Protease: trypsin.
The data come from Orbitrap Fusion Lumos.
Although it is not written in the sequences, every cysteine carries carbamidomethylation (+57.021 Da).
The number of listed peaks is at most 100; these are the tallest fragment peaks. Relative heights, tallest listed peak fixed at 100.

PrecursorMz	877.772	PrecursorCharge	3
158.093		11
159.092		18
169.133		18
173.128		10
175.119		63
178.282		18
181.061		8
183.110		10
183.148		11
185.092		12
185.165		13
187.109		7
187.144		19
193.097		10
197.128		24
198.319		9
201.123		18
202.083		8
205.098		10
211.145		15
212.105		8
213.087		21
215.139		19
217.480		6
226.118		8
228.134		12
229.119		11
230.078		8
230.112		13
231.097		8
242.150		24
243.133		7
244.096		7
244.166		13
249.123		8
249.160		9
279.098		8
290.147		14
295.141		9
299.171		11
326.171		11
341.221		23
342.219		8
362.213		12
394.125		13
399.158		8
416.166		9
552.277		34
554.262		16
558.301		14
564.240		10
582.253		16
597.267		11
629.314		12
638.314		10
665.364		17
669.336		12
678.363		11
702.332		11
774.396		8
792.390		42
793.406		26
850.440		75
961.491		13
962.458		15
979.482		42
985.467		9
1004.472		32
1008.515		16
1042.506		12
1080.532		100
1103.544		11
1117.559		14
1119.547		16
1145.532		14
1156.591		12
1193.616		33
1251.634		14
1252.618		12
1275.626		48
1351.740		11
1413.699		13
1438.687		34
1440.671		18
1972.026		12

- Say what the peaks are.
  y1 175.12 | y2 290.15 | y4 552.28 | y5 665.36 | y7 850.44 | y8 979.48 | y9 1080.53 | y10 1193.62 | y12 1413.70 | b5 582.25 | b7 792.39 | b9 1004.47 | b10 1117.56 | b12 1275.63 | b12(2+) 638.31 | b13 1438.69 | y1-NH3 158.09 | y8-NH3 962.46 | b5-H2O 564.24 | b12-H2O(2+) 629.31 | int. PI-CO 183.15 | int. PD-CO 185.09 | int. IT-CO 187.14 | int. IT-H2O 197.13 | int. DI-CO 201.12 | int. PI 211.15 | int. PD 213.09 | int. IT 215.14 | int. DI 229.12 | int. TE 231.10 | int. QI 242.15 | int. GQI 299.17 | int. IPD 326.17

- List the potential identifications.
  DDITHPIPDLTGYITEGQIYVDR (confidence 99%)